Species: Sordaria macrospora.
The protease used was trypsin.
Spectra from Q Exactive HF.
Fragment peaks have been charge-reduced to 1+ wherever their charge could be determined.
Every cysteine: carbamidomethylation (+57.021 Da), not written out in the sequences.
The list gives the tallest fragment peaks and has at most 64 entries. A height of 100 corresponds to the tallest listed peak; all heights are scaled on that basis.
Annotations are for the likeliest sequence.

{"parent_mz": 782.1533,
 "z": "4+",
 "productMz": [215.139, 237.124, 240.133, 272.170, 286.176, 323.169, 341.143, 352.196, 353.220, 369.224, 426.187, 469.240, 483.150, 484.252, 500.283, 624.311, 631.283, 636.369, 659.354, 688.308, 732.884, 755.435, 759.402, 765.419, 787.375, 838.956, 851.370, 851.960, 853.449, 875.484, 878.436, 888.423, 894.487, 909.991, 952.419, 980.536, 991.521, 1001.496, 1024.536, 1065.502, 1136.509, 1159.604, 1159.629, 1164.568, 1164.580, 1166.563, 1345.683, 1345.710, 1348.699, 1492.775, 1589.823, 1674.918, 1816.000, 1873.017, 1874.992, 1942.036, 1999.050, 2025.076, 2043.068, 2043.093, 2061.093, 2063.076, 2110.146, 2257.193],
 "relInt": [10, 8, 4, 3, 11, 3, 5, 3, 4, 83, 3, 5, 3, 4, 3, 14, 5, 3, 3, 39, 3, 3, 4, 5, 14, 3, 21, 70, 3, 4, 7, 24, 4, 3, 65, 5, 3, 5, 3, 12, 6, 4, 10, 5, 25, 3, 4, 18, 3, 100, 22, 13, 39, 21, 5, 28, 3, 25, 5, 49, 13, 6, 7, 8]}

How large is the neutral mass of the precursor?
The calculation (m/z − 1.00728) × 4 returns 3124.584 Da.

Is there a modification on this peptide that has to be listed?
Yes, as follows: oxidation on M23.

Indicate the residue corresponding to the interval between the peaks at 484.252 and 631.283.
Taking the difference yields 147.031, in agreement with methionine (M) with oxidation, residue mass 147.035.

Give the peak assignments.
y2 +PR 272.17 | y3 +P 369.22 | y4 +D 484.25 | y5 +M[Oxidation] 631.28 | y6 +G 688.31 | y7 +Y 851.37 | y7²⁺ 426.19 | y8 +T 952.42 | y9 +I 1065.50 | y10 +T 1166.56 | b4 469.24 | b10 1159.63 | b11 +W 1345.71 | b12 +F 1492.78 | b13 +P 1589.82 | b14²⁺ +I 851.96 | b15 +I 1816.00 | b16 +G 1873.02 | b17²⁺ +S 980.54 | b18 +T 2061.09 | y3-NH3 352.20 | y6-CH4SO 624.31 | y7-CH4SO 787.38 | y8-CH4SO 888.42 | b3-NH3 323.17 | b7-NH3 759.40 | b17-H2O 1942.04 | b18-H2O 2043.09 | b20-H2O 2257.19 | int TI 215.14 | int PNE 341.14

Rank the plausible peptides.
  KPNEPPLVFHWFPIIGSTITYGM[Oxidation]DPPR [very strong]

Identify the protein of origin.
Eburicol 14-alpha-demethylase (SMACR_05737, A0A8S8ZRW9), residues 48 to 74.

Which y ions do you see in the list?
y2, y3, y4, y5, y6, y7, y8, y9 and y10.

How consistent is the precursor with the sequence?
Compared with the calculated m/z (782.1534), the error amounts to -0.1 ppm.